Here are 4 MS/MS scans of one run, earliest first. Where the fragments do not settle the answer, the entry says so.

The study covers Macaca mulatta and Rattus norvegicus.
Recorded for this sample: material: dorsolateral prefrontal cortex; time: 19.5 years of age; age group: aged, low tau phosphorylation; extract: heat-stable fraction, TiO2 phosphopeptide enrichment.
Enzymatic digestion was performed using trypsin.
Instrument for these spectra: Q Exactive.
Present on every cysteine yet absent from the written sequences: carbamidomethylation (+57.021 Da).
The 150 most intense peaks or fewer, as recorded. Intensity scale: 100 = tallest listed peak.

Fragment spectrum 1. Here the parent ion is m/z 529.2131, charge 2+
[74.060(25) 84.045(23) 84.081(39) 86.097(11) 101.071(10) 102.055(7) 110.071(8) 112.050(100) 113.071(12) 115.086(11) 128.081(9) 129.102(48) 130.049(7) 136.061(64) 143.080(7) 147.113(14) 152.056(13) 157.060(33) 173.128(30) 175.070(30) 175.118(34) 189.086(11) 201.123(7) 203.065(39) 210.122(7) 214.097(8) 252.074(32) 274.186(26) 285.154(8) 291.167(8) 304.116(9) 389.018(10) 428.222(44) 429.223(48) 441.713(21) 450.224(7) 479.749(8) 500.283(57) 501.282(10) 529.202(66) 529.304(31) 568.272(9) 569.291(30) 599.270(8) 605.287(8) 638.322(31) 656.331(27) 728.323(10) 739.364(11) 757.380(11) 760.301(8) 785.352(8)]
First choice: SDTSS(+79.97)PEVR
Certainty: 90%
Competing matches: SDTS(+79.97)SPEVR (10%)
The peaks do not settle the modification site.
Chemical formula: C38H65N12O21P | Intensity explained: 27% | Measured neutral mass: 1056.412 Da
Matched peaks, assuming the first: 500.283 [y4]; 203.065 [b2]; 175.118 [y1]; 175.070 [a2]; 656.331 [y6-H3PO4]; 274.186 [y2]; 74.060 [T immonium]; 84.045 [E-H2O immonium]; 757.380 [y7-H3PO4]; 501.282 [y4 isotope]; 304.116 [b3]; 285.154 [y5-H3PO4++]; 102.055 [E immonium]

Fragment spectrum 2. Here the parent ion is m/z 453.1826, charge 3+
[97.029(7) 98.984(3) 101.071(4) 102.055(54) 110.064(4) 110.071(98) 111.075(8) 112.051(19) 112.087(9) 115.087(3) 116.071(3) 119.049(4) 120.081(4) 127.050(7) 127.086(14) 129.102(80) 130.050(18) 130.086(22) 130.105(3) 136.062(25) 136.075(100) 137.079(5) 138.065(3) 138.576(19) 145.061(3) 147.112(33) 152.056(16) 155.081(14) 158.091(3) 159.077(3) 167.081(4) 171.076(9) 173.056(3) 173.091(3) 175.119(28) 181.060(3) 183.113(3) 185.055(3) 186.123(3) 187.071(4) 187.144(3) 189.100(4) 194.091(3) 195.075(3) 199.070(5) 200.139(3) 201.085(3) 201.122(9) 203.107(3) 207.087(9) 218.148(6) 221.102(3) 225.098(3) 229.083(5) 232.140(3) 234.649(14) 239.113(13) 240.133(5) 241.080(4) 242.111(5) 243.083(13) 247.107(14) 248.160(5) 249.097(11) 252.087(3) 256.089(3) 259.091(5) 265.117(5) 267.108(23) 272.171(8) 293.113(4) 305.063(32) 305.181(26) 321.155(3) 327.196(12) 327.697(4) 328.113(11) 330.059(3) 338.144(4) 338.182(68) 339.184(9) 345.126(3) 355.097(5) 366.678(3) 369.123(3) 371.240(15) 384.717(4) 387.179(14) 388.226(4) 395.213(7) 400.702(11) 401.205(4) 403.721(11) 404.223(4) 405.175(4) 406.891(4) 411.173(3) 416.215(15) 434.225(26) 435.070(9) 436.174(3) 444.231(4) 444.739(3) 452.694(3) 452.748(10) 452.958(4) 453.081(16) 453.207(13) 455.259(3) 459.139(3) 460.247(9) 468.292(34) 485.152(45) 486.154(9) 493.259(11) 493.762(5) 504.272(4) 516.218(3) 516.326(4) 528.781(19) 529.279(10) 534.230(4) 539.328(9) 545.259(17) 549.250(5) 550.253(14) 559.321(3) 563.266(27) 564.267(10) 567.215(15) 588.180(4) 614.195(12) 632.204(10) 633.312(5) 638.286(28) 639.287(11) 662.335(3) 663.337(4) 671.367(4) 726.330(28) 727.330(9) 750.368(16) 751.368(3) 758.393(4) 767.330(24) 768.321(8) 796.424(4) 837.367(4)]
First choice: HS(+79.97)PTEYEESAK
Certainty: 99%
Chemical formula: C54H81N14O25P | Intensity explained: 43% | Measured neutral mass: 1356.526 Da
Matched peaks: 136.075 [Y immonium]; 110.071 [H immonium]; 129.102 [y1-H2O]; 102.055 [E immonium]; 485.152 [b4-H2O]; 147.112 [y1]; 305.063 [b2]; 726.330 [y6]; 563.266 [y5]; 305.181 [y3]; 434.225 [y4]; 130.086 [y1-NH3]; 545.259 [y5-H2O]; 416.215 [y4-H2O]; 243.083 [b4-H2O++]; 614.195 [b5-H2O]; 632.204 [b5]; 564.267 [y5 isotope]; 207.087 [b2-H3PO4]; 727.330 [y6 isotope]; 486.154 [b4-H2O isotope]; 201.122 [y2-NH3]; 111.075 [H immonium isotope]; 218.148 [y2]; 137.079 [Y immonium isotope]; 534.230 [b5-H3PO4]; 837.367 [y7-H2O]; 200.139 [y2-H2O]; 130.105 [y1-H2O isotope]; 252.087 [b4++]

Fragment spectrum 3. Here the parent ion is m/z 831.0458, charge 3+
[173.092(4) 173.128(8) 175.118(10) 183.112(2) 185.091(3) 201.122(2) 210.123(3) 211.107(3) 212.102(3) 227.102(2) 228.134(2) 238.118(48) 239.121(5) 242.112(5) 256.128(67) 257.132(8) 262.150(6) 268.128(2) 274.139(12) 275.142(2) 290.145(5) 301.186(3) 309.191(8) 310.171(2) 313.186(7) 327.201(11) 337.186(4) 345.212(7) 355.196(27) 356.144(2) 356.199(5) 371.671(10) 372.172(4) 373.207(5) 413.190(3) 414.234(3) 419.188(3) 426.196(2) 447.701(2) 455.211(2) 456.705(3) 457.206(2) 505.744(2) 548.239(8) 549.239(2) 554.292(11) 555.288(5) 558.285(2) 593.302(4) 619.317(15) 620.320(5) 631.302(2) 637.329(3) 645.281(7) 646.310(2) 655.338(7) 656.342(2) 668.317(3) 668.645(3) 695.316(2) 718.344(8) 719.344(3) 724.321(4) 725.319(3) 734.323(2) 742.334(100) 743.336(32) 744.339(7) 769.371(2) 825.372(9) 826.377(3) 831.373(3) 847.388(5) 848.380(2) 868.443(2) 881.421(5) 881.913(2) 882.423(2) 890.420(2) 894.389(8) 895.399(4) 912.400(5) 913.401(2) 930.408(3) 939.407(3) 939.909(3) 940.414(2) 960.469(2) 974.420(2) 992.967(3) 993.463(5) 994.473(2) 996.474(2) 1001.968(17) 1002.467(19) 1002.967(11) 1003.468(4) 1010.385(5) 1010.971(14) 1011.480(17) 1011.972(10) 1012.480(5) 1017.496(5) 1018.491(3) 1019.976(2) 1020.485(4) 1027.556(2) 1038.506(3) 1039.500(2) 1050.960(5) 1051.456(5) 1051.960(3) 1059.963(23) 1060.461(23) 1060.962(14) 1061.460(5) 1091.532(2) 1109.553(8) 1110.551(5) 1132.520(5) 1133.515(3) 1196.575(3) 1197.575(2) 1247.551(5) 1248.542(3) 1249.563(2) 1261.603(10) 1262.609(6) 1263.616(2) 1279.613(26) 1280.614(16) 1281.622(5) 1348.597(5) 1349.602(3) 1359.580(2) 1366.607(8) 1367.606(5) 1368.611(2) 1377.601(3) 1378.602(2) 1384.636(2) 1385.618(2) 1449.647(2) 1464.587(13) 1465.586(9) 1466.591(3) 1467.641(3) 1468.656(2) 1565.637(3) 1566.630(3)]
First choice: ATTVPGSPSKTPEEVST(+79.97)PPEEDR
Certainty: 95%
Chemical formula: C101H164N27O44P | Intensity explained: 58% | Measured neutral mass: 2490.116 Da
Matched peaks: 742.334 [y6]; 256.128 [b3-H2O]; 743.336 [y6 isotope]; 355.196 [b4-H2O]; 1060.461 [y19++ isotope]; 1059.963 [y19++]; 1011.480 [y19-H3PO4++ isotope]; 1060.962 [y19++ 2nd isotope]; 1010.971 [y19-H3PO4++]; 1464.587 [y12]; 274.139 [b3]; 554.292 [b12-NH3++]; 327.201 [internal KTP]; 371.671 [y6++]; 175.118 [y1]; 825.372 [precursor-NH3+++]; 1465.586 [y12 isotope]; 309.191 [internal KTP-H2O]; 257.132 [b3-H2O isotope]; 173.128 [internal TV-CO]; 1366.607 [y12-H3PO4]; 645.281 [y5]; 744.339 [y6 2nd isotope]; 345.212 [a4]; 313.186 [internal PSK]; 242.112 [internal PGS]; 373.207 [b4]; 1050.960 [y19-H2O++]; 1061.460 [y19++ 3rd isotope]; 290.145 [y2]; 356.199 [b4-H2O isotope]; 1051.456 [y19-H2O++ isotope]; 1010.385 [y8]; 1367.606 [y12-H3PO4 isotope]; 912.400 [y8-H3PO4]; 173.092 [b2]; 724.321 [y6-H2O]; 372.172 [y6++ isotope]; 1051.960 [y19-H2O++ 2nd isotope]; 413.190 [y7-H3PO4++]; 939.909 [y16++ isotope]; 185.091 [internal SP]; 456.705 [y8-H3PO4++]; 1466.591 [y12 2nd isotope]; 419.188 [y3]; 1565.637 [y13]; 1566.630 [y13 isotope]; 930.408 [y16-H2O++]; 939.407 [y16++]; 725.319 [y6-H2O isotope]; 414.234 [internal PSKT]; 1368.611 [y12-H3PO4 2nd isotope]; 201.122 [internal TV]; 913.401 [y8-H3PO4 isotope]; 455.211 [internal PEEV]; 183.112 [internal TV-H2O]; 356.144 [internal PEE]; 974.420 [y17-NH3++]; 275.142 [b3 isotope]; 227.102 [internal PE]; 890.420 [y16-H3PO4++]; 457.206 [y8-H3PO4++ isotope]; 426.196 [internal PGSPS]; 940.414 [y16++ 2nd isotope]

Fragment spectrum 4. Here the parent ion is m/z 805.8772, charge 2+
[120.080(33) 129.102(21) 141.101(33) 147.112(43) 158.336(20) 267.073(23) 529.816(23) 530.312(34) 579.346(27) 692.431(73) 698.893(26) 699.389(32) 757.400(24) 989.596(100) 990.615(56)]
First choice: S(+79.97)VSTS(+79.97)PSILTAFLK
Certainty: 50%
Competing matches: SVS(+79.97)TS(+79.97)PSILTAFLK (25%); S(+79.97)VS(+79.97)TSPSILTAFLK (5%); other (20%)
The peaks do not settle the modification site.
Measured neutral mass: 1609.740 Da
Matched peaks, assuming the first: 989.596 [y9]; 692.431 [y6]; 147.112 [y1]; 120.080 [F immonium]; 579.346 [y5]; 529.816 [y10-H3PO4++]; 267.073 [b2]; 129.102 [y1-H2O]